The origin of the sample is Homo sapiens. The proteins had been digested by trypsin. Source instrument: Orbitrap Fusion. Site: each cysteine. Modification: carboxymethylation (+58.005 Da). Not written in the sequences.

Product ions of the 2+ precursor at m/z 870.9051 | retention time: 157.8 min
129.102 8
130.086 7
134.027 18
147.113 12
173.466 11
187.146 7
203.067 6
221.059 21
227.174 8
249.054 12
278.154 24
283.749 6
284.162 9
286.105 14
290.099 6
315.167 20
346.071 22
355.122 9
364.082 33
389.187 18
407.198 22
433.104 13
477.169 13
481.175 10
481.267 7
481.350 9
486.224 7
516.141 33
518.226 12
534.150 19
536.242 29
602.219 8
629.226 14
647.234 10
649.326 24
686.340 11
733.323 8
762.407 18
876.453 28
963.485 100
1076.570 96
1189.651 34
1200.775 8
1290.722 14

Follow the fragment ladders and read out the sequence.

The neutral mass of the precursor (m/z 870.9051, 2+) is 1739.796 Da.

y ions read from the C-terminal end; the starting point is water plus a proton (19.018):
y1 147.113: +128.095 = K
y2 278.154: +131.041 = M
y3 407.198: +129.044 = E
y4 536.242: +129.044 = E
y5 649.326: +113.084 = L/I
y6 762.407: +113.081 = L/I
y7 876.453: +114.046 = N
y8 963.485: +87.032 = S
y9 1076.570: +113.085 = L/I
y10 1189.651: +113.081 = L/I
What is left from the last y ion to MH+: 551.15 = a gap of unknown composition

b-ion ladder, read starting at the N-terminus, from a single proton (1.007):
b2 249.054: +248.047 = a gap that could be C(+58.01) + S
b3 364.082: +115.028 = D

Given the precursor mass, the b ion at 364.082 and the y ion at 1189.651 break bonds that are 188.08 apart: a gap that could be G + M, or S + T

Sequence with mass gaps: <gap 248.047>D<gap 188.08>LLSNLLEEMK. Each L may be isoleucine.

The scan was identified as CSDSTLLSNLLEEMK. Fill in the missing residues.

C(cm)S weighs 248.047, for the gap of 248.047.
ST weighs 188.080, for the gap of 188.08.
Whole peptide: calculated 1739.796 Da, measured 1739.796.

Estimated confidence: 0.99
Identified fragments: 147.113 y1, 278.154 y2, 407.198 y3, 536.242 y4, 649.326 y5, 762.407 y6, 876.453 y7, 963.485 y8, 1076.570 y9, 1189.651 y10, 249.054 b2, 364.082 b3, 129.102 y1-H2O, 130.086 y1-NH3, 389.187 y3-H2O, 518.226 y4-H2O, 346.071 b3-H2O, 433.104 b4-H2O, 534.150 b5-H2O, 647.234 b6-H2O, 134.027 a1, 221.059 a2, 203.067 int(SD), 227.174 int(LL), 290.099 int(SDS), 315.167 int(LSN)